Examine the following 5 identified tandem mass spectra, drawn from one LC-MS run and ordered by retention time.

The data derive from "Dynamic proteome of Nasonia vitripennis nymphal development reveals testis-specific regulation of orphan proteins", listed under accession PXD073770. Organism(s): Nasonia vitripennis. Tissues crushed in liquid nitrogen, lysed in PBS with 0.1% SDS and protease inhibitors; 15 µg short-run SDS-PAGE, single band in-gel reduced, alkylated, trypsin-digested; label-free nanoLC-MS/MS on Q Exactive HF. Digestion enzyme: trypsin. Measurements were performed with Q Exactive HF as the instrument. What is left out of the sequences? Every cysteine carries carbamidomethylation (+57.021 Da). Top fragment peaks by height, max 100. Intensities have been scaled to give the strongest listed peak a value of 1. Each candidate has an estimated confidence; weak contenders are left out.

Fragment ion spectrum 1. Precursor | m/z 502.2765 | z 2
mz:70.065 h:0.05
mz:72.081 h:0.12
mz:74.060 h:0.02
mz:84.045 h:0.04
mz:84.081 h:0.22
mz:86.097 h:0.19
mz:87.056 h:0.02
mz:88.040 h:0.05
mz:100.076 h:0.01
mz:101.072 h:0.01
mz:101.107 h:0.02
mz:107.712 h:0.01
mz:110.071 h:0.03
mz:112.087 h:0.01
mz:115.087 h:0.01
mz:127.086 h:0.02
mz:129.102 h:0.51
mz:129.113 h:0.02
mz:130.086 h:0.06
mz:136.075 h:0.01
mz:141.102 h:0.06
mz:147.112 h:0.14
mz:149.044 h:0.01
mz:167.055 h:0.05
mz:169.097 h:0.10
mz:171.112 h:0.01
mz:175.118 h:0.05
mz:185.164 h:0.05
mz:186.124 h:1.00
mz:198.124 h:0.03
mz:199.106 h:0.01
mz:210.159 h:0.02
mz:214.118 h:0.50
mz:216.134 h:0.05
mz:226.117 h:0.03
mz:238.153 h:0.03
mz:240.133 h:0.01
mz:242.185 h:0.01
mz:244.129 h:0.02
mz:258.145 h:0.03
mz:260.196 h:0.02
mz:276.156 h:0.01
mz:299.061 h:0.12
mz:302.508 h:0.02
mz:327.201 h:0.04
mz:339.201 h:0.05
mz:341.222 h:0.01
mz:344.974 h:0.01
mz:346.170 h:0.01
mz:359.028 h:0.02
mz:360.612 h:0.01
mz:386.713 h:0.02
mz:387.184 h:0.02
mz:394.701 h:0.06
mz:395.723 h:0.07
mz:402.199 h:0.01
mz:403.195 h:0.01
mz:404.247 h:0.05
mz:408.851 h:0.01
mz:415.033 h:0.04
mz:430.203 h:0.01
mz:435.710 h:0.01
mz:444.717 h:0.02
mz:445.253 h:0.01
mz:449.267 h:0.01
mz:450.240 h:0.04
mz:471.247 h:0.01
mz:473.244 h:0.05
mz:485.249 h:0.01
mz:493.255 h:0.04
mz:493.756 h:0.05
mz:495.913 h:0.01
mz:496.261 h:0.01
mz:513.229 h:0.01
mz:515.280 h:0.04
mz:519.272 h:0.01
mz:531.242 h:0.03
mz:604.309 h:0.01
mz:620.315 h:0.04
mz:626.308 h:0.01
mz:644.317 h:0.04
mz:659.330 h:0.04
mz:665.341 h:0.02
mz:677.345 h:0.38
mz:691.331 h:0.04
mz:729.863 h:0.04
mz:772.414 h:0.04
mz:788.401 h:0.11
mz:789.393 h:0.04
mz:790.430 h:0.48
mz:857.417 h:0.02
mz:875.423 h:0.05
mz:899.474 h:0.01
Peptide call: NVIGTDKEK
Estimated confidence: high, 99%
Alternative assignments: none close
Mass error: +3.9 ppm
Cleavages seen: 8 of 8
Peak identities: 147.112 y1 | 276.156 y2 | 404.247 y3 | 519.272 y4 | 620.315 y5 | 677.345 y6 | 790.430 y7 | 395.723 y7^2 | 445.253 y8^2 | 214.118 b2 | 327.201 b3 | 129.102 y1-H2O | 130.086 y1-NH3 | 258.145 y2-H2O | 659.330 y6-H2O | 772.414 y7-H2O | 386.713 y7-H2O^2 | 87.056 a1 | 186.124 a2 | 493.756 precursor-NH3^2 | 171.112 int IG | 244.129 int DK | 387.184 int IGTD | 402.199 int GTDK | 72.081 Imm-V | 74.060 Imm-T | 84.045 Imm-E-H2O | 84.081 Imm-K-NH3 | 86.097 Imm-L/I | 88.040 Imm-D | 101.107 Imm-K
Another precursor seems to contribute: KSPSTPQMK/2 at m/z 502.26, with 216.134 b2 | 604.309 y5 | 788.401 y7 | 857.417 b8 | 875.423 y8

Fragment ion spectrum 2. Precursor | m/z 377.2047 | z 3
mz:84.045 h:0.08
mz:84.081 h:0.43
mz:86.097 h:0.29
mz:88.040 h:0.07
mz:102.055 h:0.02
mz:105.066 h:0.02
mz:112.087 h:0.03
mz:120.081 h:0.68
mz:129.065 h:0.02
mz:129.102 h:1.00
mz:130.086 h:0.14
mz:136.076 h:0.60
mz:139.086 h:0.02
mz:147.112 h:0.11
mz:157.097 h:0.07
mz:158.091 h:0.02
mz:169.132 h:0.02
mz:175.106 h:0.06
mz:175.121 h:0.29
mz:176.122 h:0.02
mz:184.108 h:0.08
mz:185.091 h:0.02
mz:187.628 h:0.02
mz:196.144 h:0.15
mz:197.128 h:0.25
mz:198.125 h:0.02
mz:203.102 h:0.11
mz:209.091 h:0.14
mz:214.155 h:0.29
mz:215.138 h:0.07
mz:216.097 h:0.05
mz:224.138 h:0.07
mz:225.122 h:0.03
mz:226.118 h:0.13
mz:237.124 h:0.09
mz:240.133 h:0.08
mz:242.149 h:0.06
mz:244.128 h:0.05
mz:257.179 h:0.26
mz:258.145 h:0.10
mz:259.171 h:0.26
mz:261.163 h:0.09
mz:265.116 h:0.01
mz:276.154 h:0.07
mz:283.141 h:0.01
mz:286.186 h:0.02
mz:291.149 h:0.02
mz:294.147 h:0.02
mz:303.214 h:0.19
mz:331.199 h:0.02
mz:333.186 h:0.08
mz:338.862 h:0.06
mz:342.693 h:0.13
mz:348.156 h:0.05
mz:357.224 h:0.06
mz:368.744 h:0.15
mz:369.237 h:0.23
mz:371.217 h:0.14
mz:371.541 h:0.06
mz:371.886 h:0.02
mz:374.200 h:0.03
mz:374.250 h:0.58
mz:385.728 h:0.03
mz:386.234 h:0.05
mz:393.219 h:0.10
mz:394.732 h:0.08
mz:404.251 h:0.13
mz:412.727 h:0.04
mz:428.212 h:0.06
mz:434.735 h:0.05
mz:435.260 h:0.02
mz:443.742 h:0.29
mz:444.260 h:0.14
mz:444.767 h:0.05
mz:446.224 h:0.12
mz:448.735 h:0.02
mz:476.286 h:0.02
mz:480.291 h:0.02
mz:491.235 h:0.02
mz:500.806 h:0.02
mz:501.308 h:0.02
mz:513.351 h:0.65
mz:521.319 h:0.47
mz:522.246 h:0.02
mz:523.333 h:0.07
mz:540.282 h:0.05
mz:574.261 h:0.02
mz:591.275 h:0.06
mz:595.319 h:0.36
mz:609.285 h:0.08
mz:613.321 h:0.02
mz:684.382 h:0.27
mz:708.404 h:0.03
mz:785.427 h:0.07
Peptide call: DKTTYFAKR
Estimated confidence: high, 99%
Alternative assignments: none close
Mass error: -0.4 ppm
Cleavages seen: 8 of 8
Peak identities: 175.121 y1 | 303.214 y2 | 374.250 y3 | 187.628 y3^2 | 521.319 y4 | 261.163 y4^2 | 684.382 y5 | 342.693 y5^2 | 785.427 y6 | 393.219 y6^2 | 443.742 y7^2 | 338.862 y8^3 | 244.128 b2 | 446.224 b4 | 609.285 b5 | 158.091 y1-NH3 | 286.186 y2-NH3 | 357.224 y3-NH3 | 434.735 y7-H2O^2 | 226.118 b2-H2O | 428.212 b4-H2O | 591.275 b5-H2O | 88.040 a1 | 331.199 int KTT | 84.081 Imm-K-NH3 | 112.087 Imm-R-NH3 | 120.081 Imm-F | 136.076 Imm-Y | 176.122 y1 iso1

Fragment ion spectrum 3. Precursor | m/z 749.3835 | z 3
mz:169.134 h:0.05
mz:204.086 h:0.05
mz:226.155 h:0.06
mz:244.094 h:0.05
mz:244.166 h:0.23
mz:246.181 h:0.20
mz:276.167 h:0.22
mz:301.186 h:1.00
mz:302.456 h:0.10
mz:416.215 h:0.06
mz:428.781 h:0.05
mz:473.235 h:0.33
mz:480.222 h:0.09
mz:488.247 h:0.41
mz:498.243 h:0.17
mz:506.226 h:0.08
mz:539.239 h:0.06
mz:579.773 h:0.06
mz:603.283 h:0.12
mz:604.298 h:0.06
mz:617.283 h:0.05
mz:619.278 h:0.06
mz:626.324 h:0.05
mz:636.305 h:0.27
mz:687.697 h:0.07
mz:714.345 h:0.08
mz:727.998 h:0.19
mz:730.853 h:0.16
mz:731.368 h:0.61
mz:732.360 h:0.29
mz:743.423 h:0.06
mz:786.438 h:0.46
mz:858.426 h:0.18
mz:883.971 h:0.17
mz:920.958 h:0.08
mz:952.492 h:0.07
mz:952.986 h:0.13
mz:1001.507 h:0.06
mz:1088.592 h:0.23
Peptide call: ADGVHHLQHYSSKPVNTEVK
Estimated confidence: fairly high, 90%
Alternative assignments: none close
Mass error: +2.1 ppm
Cleavages seen: 9 of 19
Peak identities: 246.181 y2 | 786.438 y7 | 1088.592 y10 | 626.324 y11^2 | 883.971 y15^2 | 952.492 y16^2 | 244.094 b3 | 480.222 b5 | 617.283 b6 | 858.426 b8 | 498.243 b9^2 | 579.773 b10^2 | 730.853 b13^2 | 952.986 y16^2 iso1

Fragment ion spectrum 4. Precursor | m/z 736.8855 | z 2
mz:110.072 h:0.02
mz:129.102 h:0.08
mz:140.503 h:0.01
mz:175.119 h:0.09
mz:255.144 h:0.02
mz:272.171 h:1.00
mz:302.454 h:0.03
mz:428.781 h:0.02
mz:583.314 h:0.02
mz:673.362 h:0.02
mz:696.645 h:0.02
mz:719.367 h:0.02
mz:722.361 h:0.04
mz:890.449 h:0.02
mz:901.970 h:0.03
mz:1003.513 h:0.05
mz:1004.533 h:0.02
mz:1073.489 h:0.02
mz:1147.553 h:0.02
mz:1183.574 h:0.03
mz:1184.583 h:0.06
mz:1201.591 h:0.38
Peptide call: KPGNPNNPAPVDPR
Estimated confidence: fairly high, 90%
Alternative assignments: none close
Mass error: +2.2 ppm
Cleavages seen: 4 of 13
Peak identities: 175.119 y1 | 272.171 y2 | 583.314 y5 | 722.361 b7 | 890.449 b9 | 1201.591 b12 | 255.144 y2-NH3 | 1183.574 b12-H2O | 1184.583 b12-NH3

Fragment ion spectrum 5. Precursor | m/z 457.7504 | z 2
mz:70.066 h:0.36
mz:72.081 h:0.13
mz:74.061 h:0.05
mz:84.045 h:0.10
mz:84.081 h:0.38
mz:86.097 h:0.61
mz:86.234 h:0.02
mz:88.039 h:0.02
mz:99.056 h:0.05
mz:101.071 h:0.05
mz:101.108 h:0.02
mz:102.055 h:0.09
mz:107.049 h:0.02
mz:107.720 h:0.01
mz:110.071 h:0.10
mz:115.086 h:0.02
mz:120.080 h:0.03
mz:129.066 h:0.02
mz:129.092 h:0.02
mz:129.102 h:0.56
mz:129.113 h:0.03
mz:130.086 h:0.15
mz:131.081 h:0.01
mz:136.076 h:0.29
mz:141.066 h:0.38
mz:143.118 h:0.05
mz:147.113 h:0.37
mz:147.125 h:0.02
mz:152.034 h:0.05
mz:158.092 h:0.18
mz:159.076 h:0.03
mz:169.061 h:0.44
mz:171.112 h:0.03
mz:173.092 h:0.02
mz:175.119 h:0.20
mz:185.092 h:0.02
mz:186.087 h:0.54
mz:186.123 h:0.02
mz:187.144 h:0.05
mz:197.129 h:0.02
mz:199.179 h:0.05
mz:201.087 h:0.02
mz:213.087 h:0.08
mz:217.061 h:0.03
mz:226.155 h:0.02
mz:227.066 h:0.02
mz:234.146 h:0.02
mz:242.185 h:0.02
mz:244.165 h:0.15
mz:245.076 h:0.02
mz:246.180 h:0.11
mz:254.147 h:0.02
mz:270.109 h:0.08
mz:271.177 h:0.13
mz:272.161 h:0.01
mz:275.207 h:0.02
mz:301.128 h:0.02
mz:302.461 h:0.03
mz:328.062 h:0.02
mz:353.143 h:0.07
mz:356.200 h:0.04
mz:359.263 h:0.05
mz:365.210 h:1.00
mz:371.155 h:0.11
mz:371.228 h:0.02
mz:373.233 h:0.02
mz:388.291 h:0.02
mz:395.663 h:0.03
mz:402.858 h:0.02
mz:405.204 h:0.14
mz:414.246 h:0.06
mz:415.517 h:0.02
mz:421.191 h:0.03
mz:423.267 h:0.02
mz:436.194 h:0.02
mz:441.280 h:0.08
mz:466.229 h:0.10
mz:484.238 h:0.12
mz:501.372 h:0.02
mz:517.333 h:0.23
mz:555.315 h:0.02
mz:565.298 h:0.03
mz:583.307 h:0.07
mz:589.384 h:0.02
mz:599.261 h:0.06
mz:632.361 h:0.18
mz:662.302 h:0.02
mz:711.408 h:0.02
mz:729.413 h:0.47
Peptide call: ANPDGTIVK
Estimated confidence: high, 99%
Alternative assignments: none close
Mass error: -0.7 ppm
Cleavages seen: 6 of 8
Peak identities: 147.113 y1 | 246.180 y2 | 359.263 y3 | 517.333 y5 | 632.361 y6 | 729.413 y7 | 365.210 y7^2 | 186.087 b2 | 129.102 y1-H2O | 130.086 y1-NH3 | 711.408 y7-H2O | 169.061 b2-NH3 | 158.092 a2 | 131.081 int GT-CO | 141.066 int GT-H2O | 159.076 int GT | 185.092 int PD-CO | 213.087 int PD | 254.147 int GTI-H2O | 270.109 int PDG | 272.161 int GTI | 371.155 int PDGT | 371.228 int GTIV | 484.238 int PDGTI | 583.307 int PDGTIV | 70.066 Imm-P | 72.081 Imm-V | 74.061 Imm-T | 84.081 Imm-K-NH3 | 86.097 Imm-L/I | 88.039 Imm-D | 101.108 Imm-K